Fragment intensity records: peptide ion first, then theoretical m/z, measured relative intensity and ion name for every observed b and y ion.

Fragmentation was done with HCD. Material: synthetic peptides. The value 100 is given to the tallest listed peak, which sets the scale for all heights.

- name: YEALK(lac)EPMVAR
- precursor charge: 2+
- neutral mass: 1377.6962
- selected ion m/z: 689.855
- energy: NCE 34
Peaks
- 175.119 (14.1) y1
- 246.156 (8.4) y2
- 287.163 (1.6) y5++
- 293.113 (67.7) b2
- 345.224 (4.0) y3
- 364.150 (50.3) b3
- 451.742 (3.6) y7++
- 476.265 (2.0) y4
- 477.234 (3.1) b4
- 508.284 (2.7) y8++
- 573.318 (100.0) y5
- 677.350 (0.7) b5
- 702.360 (66.8) y6
- 902.476 (86.6) y7
- 1015.560 (35.0) y8
- 1086.598 (66.4) y9
- 1215.640 (6.5) y10

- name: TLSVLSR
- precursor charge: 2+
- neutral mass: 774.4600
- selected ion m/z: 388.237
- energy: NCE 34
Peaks
- 175.119 (100.0) y1
- 215.139 (1.8) b2
- 262.151 (34.2) y2
- 375.235 (75.9) y3
- 401.239 (12.2) b4
- 474.303 (5.2) y4

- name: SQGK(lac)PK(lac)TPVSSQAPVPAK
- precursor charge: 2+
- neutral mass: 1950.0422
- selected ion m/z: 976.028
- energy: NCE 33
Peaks
- 147.113 (8.4) y1
- 216.098 (57.2) b2
- 218.150 (6.2) y2
- 273.119 (21.1) b3
- 315.203 (68.5) y3
- 414.271 (2.7) y4
- 473.235 (25.1) b4
- 511.324 (27.6) y5
- 570.288 (15.0) b5
- 582.361 (12.6) y6
- 710.420 (6.8) y7
- 739.914 (22.5) y14++
- 770.404 (4.6) b6
- 797.452 (7.9) y8
- 839.972 (3.1) y15++
- 867.457 (3.7) b16++
- 884.484 (20.1) y9
- 968.505 (15.1) b8
- 1080.605 (82.8) y11
- 1181.652 (31.6) y12
- 1381.769 (7.3) y13
- 1478.821 (100.0) y14
- 1735.959 (3.1) y16

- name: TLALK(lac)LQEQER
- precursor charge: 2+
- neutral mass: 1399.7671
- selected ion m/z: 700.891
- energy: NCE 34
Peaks
- 175.119 (28.0) y1
- 215.139 (53.4) b2
- 286.176 (44.7) b3
- 300.192 (0.7) b5++
- 304.162 (6.4) y2
- 399.260 (5.8) b4
- 432.220 (11.5) y3
- 501.764 (4.8) y7++
- 558.306 (2.4) y8++
- 561.263 (18.1) y4
- 599.376 (3.0) b5
- 689.321 (48.1) y5
- 802.405 (100.0) y6
- 1002.521 (77.1) y7
- 1115.605 (47.8) y8
- 1186.643 (66.5) y9
- 1299.727 (1.1) y10

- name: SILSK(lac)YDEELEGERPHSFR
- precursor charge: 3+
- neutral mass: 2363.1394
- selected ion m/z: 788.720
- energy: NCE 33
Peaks
- 175.119 (16.3) y1
- 201.123 (54.9) b2
- 314.207 (12.9) b3
- 322.187 (2.0) y2
- 400.220 (3.8) y6++
- 401.239 (5.5) b4
- 409.219 (2.3) y3
- 493.252 (13.8) y8++
- 557.773 (2.1) y9++
- 614.315 (13.0) y10++
- 643.331 (15.1) y5
- 678.836 (9.5) y11++
- 743.358 (44.6) y12++
- 799.432 (4.3) y6
- 800.871 (42.5) y13++
- 882.403 (96.3) y14++
- 982.461 (37.6) y15++
- 985.496 (4.6) y8
- 1025.977 (100.0) y16++
- 1082.519 (63.4) y17++

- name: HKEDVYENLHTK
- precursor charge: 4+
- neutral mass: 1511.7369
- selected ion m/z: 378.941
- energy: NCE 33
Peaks
- 147.113 (43.8) y1
- 193.113 (23.9) y3++
- 198.106 (16.6) b3++
- 248.160 (56.2) y2
- 255.619 (90.7) b4++
- 266.161 (46.3) b2
- 385.219 (67.0) y3
- 395.204 (40.9) b3
- 498.303 (29.7) y4
- 510.231 (100.0) b4
- 609.299 (36.5) b5
- 612.346 (47.5) y5
- 741.389 (41.5) y6
- 904.452 (22.2) y7

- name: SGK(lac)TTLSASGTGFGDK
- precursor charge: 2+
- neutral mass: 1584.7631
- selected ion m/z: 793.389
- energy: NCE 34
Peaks
- 145.061 (5.0) b2
- 147.113 (18.5) y1
- 262.140 (5.2) y2
- 319.161 (20.8) y3
- 345.177 (100.0) b3
- 446.225 (17.2) b4
- 466.230 (14.1) y4
- 523.251 (35.8) y5
- 547.272 (2.9) b5
- 624.299 (10.4) y6
- 681.320 (32.8) y7
- 768.352 (46.2) y8
- 839.389 (38.6) y9
- 926.421 (93.6) y10
- 962.479 (2.4) b10
- 1039.505 (43.3) y11
- 1140.553 (40.6) y12
- 1241.601 (39.6) y13
- 1441.717 (2.0) y14

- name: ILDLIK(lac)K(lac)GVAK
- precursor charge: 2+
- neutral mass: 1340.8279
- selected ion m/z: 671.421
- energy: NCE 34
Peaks
- 147.113 (17.3) y1
- 218.150 (20.4) y2
- 227.175 (35.7) b2
- 317.218 (3.7) y3
- 342.202 (90.3) b3
- 374.240 (38.4) y4
- 387.740 (1.5) y6++
- 444.282 (2.8) y7++
- 455.286 (19.3) b4
- 568.370 (2.9) b5
- 574.356 (40.9) y5
- 774.472 (84.8) y6
- 887.556 (53.6) y7
- 1000.640 (31.7) y8
- 1115.667 (100.0) y9
- 1228.751 (18.8) y10

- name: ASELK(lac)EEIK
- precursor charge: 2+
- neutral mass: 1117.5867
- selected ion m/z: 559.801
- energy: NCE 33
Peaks
- 147.113 (33.6) y1
- 159.076 (28.7) b2
- 260.197 (28.6) y2
- 288.119 (16.0) b3
- 359.703 (5.7) y5++
- 389.239 (14.0) y3
- 401.203 (3.7) b4
- 416.245 (12.7) y6++
- 480.766 (0.7) y7++
- 518.282 (48.7) y4
- 524.282 (2.9) y8++
- 601.319 (1.9) b5
- 718.398 (100.0) y5
- 831.482 (88.9) y6
- 859.404 (1.6) b7
- 960.525 (56.3) y7
- 1047.557 (19.9) y8